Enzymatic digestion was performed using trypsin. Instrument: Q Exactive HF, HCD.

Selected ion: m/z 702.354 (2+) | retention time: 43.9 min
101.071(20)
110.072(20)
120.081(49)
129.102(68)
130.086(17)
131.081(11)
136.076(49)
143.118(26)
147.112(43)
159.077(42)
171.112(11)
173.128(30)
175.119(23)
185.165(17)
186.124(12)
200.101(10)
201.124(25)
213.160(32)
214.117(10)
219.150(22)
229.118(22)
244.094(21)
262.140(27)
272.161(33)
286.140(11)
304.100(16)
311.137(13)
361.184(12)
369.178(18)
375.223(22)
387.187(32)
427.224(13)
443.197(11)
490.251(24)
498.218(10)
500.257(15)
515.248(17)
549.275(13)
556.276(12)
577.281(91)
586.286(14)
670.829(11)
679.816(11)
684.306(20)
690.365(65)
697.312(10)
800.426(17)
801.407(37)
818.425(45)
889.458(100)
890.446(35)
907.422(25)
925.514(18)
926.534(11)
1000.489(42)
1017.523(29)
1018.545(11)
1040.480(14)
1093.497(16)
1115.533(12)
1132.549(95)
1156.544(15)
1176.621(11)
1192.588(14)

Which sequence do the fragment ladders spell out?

The precursor is at m/z 702.354, its charge is 2+, and its neutral mass is 1402.693 Da.

Here is the y series, read from the C-terminus and starting from water plus a proton (19.018):
y1 147.112: +128.094 = K
y2 262.140: +115.028 = D
y3 375.223: +113.083 = L/I
y4 490.251: +115.028 = D
y5 577.281: +87.030 = S
y6 690.365: +113.084 = L/I
y7 818.425: +128.060 = Q
y8 889.458: +71.033 = A
y9 1017.523: +128.065 = Q
y10 1132.549: +115.026 = D
From the last y ion to the whole peptide (MH+): 271.15 = a gap that this step does not resolve

Starting from a proton (1.007), the b series reads from the N-terminus:
b2 159.077: +158.070 = tentatively A + S, or G + T, order unknown
b3 272.161: +113.084 = L/I
b4 387.187: +115.026 = D
b5 515.248: +128.061 = Q
b6 586.286: +71.038 = A

Sequence with mass gaps: <gap 158.070>LDQAQLSDLDK. Each L may be isoleucine.

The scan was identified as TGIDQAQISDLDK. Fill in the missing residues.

158.070: TG, 158.069 by calculation
Total: 1402.694 Da calculated, 1402.693 Da from the precursor.

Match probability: 99%
Explained peaks:
ion	m/z
y1 +K	147.11
y2 +D	262.14
y3 +L	375.22
y4 +D	490.25
y5 +S	577.28
y6 +I	690.37
y7 +Q	818.43
y8 +A	889.46
y9 +Q	1017.52
y10 +D	1132.55
b2 +TG	159.08
b3 +I	272.16
b4 +D	387.19
b5 +Q	515.25
b6 +A	586.29
y1-H2O	129.10
y1-NH3	130.09
y7-H2O	800.43
y7-NH3	801.41
y9-NH3	1000.49
y9-H2O++	500.26
y10-NH3	1115.53
b4-H2O	369.18
b5-NH3	498.22
b7-NH3	697.31
a2	131.08
int GI-CO	143.12
int GI	171.11
int IS-CO	173.13
int QA	200.10
int IS	201.12
int ID	229.12
int DQ	244.09
int GID	286.14
immonium Q	101.07